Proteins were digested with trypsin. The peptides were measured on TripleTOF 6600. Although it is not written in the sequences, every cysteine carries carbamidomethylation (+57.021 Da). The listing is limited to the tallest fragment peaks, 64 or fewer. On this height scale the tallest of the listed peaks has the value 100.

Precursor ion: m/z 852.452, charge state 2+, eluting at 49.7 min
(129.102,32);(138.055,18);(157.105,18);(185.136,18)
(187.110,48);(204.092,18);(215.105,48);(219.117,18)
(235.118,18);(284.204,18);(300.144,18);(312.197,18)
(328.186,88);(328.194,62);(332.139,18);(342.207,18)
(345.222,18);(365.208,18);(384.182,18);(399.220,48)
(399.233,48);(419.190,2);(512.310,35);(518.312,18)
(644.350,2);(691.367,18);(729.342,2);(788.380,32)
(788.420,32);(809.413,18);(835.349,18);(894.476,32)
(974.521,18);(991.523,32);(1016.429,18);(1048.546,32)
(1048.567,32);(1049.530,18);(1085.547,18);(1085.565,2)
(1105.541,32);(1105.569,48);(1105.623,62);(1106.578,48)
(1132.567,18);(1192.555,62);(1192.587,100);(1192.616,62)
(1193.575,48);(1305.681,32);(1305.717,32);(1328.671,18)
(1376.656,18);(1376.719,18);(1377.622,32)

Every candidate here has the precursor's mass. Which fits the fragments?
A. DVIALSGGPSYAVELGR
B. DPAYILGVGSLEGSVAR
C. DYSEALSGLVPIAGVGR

Option A, DVIALSGGPSYAVELGR.

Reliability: 0.99
Peaks accounted for: [(1192.587, "y12"), (328.186, "b3"), (328.194, "y3-NH3"), (187.110, "a2"), (215.105, "b2"), (399.220, "b4"), (1105.569, "y11"), (1106.578, "y11 M+1"), (1193.575, "y12 M+1"), (512.310, "b5"), (894.476, "y8"), (991.523, "y9"), (1048.546, "y10"), (1305.681, "y13"), (157.105, "y1-H2O"), (342.207, "int VEL"), (345.222, "y3"), (1376.719, "y14"), (419.190, "int PSYA")]